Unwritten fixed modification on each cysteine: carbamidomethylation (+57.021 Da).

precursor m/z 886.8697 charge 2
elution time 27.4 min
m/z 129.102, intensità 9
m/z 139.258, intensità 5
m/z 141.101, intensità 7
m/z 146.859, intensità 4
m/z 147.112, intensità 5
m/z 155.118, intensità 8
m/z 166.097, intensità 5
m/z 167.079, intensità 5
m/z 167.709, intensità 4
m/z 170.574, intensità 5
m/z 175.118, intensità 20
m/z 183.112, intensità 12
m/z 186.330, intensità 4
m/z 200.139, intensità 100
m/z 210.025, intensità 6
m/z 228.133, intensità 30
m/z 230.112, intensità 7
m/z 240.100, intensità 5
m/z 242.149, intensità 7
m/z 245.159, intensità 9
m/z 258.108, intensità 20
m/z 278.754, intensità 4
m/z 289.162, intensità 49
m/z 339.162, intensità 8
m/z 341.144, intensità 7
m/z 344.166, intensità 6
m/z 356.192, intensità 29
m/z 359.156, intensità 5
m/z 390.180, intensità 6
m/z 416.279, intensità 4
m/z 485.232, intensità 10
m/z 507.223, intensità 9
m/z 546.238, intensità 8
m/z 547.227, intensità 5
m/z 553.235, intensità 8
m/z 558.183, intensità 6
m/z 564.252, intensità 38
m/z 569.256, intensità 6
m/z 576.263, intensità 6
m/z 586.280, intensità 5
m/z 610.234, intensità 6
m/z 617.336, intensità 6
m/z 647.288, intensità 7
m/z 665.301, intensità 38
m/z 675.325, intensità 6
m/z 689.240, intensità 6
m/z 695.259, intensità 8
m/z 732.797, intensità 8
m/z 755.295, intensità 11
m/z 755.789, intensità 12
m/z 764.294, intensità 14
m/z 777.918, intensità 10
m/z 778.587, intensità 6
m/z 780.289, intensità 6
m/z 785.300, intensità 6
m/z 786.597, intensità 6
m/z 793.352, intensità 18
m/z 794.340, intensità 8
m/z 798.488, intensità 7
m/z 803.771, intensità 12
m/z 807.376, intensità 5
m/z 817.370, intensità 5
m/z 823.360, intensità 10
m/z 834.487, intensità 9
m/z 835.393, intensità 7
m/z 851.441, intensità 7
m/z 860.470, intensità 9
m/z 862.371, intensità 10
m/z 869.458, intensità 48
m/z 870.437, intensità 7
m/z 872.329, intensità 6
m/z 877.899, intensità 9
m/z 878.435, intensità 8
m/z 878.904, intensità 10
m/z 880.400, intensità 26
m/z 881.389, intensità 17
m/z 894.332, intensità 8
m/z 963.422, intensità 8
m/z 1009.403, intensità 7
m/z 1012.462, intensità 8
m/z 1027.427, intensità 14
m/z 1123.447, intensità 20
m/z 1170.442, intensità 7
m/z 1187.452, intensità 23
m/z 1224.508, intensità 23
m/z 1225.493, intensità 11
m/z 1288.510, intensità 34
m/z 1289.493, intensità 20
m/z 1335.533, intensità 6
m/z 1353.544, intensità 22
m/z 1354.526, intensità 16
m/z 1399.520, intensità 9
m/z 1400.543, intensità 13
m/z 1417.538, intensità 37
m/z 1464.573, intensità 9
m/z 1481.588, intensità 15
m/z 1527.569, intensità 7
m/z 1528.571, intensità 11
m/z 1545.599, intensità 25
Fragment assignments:
200.139 → a(2)
289.162 → y(2)
564.252 → y(4)
665.301 → y(5)
1417.538 → y(11)
1288.510 → y(10)
228.133 → b(2)
356.192 → b(3)
880.400 → y(7)
1545.599 → y(12)
1187.452 → y(9)
1224.508 → y(10)-CH4SO
1353.544 → y(11)-CH4SO
258.108 → internal QE
1123.447 → y(9)-CH4SO
175.118 → y(1)
793.352 → y(6)
764.294 → y(12)-H2O^2
1027.427 → y(8)
1528.571 → y(12)-NH3
485.232 → b(4)
862.371 → y(7)-H2O
507.223 → y(3)
1399.520 → y(11)-H2O
963.422 → y(8)-CH4SO
339.162 → b(3)-NH3
546.238 → y(4)-H2O
341.144 → internal QET-H2O
1009.403 → y(8)-H2O
242.149 → internal IQ
1170.442 → y(9)-NH3
230.112 → internal QT
1527.569 → y(12)-H2O
647.288 → y(5)-H2O
569.256 → b(5)-NH3
359.156 → internal QET
547.227 → y(4)-NH3
586.280 → b(5)
ID: NIQETCM[+15.9949]SQTGW[+31.9898]NR (prob. 90%)
Mods: oxidation on M7 and dioxidation on W12; Elemental formula: C69H109N23O28S2; Calculated monoisotopic mass: 1771.7254 Da; Share of listed intensity explained: 58%; Cleavages seen: 12 of 13; From protein: Glucose-6-phosphate 1-dehydrogenase X (G6pdx, Q00612); Species: Mus musculus

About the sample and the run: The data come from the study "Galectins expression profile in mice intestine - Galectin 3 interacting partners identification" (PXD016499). The biological material was derived from Mus musculus. The sample: strain: C57BL/6; material: jejunum enterocytes. Protease used: trypsin. Frag. method: HCD.